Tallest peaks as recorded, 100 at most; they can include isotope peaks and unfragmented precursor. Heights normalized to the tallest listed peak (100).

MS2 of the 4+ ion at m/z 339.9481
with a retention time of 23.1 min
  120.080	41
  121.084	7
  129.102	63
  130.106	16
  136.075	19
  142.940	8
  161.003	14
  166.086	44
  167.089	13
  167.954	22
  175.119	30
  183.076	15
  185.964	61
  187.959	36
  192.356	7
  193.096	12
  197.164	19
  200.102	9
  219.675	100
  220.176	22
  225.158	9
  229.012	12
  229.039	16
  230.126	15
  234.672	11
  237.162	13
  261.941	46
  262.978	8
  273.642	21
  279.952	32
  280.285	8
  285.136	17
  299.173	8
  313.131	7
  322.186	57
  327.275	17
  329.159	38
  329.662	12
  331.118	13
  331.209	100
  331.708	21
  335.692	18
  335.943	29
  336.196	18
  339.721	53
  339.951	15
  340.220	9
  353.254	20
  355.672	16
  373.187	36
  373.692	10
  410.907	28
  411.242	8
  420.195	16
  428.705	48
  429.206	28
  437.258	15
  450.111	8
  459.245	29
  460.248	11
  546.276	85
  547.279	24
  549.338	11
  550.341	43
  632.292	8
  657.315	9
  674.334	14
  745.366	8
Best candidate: KKLLEAQSHFR
Reliability: near certain
Other contenders: -
Explained intensity: 40% | Bond coverage: 7 of 10 | Source protein: Spectrin alpha chain, non-erythrocytic 1 (SPTAN1, Q13813) | Protein's organism: Homo sapiens | Order not shown by the fragments: L3-E5
Annotation: imm F at 120.08 | imm F 13C at 121.08 | b2^2 at 129.10 | y1 at 175.12 | y3^2 at 230.13 | y4^2 at 273.64 | y2 at 322.19 | y5-NH3^2 at 329.16 | y5-NH3^2 13C at 329.66 | parent-NH3^4 at 335.69 | parent-NH3^4 13C at 335.94 | parent-NH3^4 13C2 at 336.20 | b3-NH3 at 353.25 | y6^2 at 373.19 | y6^2 13C at 373.69 | y7-H2O^2 at 428.71 | y7-H2O^2 13C at 429.21 | y3 at 459.25 | y3 13C at 460.25 | y4 at 546.28 | y4 13C at 547.28 | y5-NH3 at 657.32 | y5 at 674.33 | y6 at 745.37

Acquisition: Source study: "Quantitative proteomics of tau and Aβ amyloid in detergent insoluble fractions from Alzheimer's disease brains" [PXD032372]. Sample origin: Homo sapiens. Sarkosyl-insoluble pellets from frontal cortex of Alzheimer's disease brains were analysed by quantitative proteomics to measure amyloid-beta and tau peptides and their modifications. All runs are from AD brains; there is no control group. Sample conditions: material: frontal cortex; clinical group: Alzheimer's disease. The sample was digested using Lys-N. Fragmentation: HCD; instrument: Orbitrap Eclipse.